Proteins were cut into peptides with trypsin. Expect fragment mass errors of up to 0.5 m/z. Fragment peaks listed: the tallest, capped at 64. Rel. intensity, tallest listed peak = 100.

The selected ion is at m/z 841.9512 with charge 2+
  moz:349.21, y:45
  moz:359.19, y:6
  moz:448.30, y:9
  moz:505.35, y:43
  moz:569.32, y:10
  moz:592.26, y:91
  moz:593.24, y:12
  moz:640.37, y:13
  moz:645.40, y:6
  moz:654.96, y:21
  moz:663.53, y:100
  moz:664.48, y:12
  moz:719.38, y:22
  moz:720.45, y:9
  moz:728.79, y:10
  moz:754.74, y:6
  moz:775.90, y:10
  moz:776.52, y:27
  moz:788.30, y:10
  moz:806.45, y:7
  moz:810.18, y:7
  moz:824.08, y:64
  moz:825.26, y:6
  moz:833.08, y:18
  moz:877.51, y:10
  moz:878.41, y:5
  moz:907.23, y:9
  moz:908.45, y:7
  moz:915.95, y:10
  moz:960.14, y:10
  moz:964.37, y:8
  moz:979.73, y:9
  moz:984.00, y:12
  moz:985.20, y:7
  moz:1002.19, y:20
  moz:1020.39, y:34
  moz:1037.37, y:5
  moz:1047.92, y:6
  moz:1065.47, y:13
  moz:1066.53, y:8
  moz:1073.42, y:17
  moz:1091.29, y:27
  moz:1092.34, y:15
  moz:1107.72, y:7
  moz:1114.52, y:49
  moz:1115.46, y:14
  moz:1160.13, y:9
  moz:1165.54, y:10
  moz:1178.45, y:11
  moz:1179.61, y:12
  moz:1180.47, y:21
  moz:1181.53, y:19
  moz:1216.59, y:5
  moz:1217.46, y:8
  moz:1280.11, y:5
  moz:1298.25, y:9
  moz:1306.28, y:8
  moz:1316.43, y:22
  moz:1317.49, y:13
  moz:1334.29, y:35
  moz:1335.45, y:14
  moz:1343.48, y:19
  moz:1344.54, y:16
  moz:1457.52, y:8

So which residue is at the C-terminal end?
Arginine, written R.

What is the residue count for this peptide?
It contains 15 residues.

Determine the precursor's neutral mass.
A neutral mass of 1681.888 Da follows from (m/z − 1.00728) × 2.

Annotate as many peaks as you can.
y3+ 349.21
y4+ 448.30
b4+ 505.35
b5+ 592.26
b5+ isotope 593.24
y6-H2O+ 645.40
y6+ 663.53
y6+ isotope 664.48
b7-H2O+ 788.30
b7+ 806.45
precursor-H2O++ 833.08
y8+ 877.51
y8+ isotope 878.41
b9+ 1020.39
b10+ 1107.72
y11+ 1178.45
b11-H2O+ 1217.46

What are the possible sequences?
1. IDIYSLTVDSKVSSR | confident, 99%